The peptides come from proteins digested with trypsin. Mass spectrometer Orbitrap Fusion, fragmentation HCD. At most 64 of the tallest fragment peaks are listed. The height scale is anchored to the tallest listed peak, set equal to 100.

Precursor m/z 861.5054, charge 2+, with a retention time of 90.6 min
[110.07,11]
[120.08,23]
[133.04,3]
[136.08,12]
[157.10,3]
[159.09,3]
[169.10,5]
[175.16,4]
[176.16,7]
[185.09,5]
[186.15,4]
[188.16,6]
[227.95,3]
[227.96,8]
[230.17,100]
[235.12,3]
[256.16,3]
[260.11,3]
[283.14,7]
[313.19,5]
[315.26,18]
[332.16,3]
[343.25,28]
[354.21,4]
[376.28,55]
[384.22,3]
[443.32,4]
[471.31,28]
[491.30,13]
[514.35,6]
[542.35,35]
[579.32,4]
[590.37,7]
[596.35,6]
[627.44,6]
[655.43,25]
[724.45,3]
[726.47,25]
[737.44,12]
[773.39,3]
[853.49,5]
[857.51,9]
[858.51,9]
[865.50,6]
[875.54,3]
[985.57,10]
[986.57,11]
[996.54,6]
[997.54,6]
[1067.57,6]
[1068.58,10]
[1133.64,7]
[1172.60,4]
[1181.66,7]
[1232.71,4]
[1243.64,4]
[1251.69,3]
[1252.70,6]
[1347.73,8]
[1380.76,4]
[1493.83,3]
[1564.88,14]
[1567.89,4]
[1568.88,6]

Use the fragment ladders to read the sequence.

Given a precursor m/z of 861.5054 and a charge of 2+, the neutral mass equals 1720.996 Da.

y series, C-terminal end first, starting from the mass of water plus a proton (19.018):
y1 376.28: +357.26 = K(+229.16)
y2 491.30: +115.02 = D
y3 590.37: +99.07 = V
y4 737.44: +147.07 = F
y5 865.50: +128.06 = Q
y6 996.54: +131.04 = M
y7 1067.57: +71.03 = A
y9 1251.69: +184.12 = a gap that may be A + L/I (this step gives no order)
What is left from the last y ion to MH+: 470.31 = a gap that may be L/I + Q, after taking off the terminal +229.16 (this step gives no order)

From a start of one proton (1.007), the b ions read from the N-terminal end:
b1 343.25: +342.24 = L/I with the terminal +229.16
b2 471.31: +128.06 = Q
b3 542.35: +71.04 = A
b4 655.43: +113.08 = L/I
b5 726.47: +71.04 = A
b6 857.51: +131.04 = M
b7 985.57: +128.06 = Q

It matches [+229.1629]-LQALAMQFVDK[+229.1629], which is 1720.995 Da by calculation. The masses do not tell L from I, so that choice is not read from the ladders.

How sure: almost certain
Identified fragments: 120.08 F immonium, 230.17 intact tag, 256.16 int(ALA), 260.11 int(MQ), 313.19 int(QAL), 315.26 a1, 343.25 b1, 376.28 y1, 384.22 int(QALA), 443.32 a2, 471.31 b2, 491.30 y2, 514.35 a3, 542.35 b3, 590.37 y3, 627.44 a4, 655.43 b4, 726.47 b5, 737.44 y4, 857.51 b6, 858.51 b6 M+1, 865.50 y5, 985.57 b7, 986.57 b7 M+1, 996.54 y6, 997.54 y6 M+1, 1067.57 y7, 1251.69 y9